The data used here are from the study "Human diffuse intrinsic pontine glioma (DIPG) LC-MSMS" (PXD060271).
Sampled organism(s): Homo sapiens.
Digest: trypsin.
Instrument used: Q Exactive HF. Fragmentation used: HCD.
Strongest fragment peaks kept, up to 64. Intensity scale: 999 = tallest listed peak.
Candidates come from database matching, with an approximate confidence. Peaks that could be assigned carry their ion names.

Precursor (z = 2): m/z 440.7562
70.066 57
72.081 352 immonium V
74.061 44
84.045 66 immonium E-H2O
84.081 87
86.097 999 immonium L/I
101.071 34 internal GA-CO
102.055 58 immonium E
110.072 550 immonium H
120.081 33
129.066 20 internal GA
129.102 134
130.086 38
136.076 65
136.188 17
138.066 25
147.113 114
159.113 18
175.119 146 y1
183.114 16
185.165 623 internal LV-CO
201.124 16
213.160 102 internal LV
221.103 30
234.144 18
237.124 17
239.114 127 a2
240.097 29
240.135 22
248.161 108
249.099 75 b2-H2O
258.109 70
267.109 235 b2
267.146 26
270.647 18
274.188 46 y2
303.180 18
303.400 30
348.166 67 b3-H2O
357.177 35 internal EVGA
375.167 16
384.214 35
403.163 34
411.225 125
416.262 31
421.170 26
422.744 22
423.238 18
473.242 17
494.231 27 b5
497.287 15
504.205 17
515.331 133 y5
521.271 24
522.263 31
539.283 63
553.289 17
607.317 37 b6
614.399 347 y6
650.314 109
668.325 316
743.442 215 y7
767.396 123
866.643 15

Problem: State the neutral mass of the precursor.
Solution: The calculation (m/z − 1.00728) × 2 returns 879.498 Da.

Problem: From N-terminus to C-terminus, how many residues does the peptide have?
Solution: The peptide has 8 residues.

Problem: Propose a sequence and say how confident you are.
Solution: HEVGALVR
Conf.: secure, 99%
Competing matches: none

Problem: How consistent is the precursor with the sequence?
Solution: Error in ppm: +5.9 (calculated m/z 440.7536).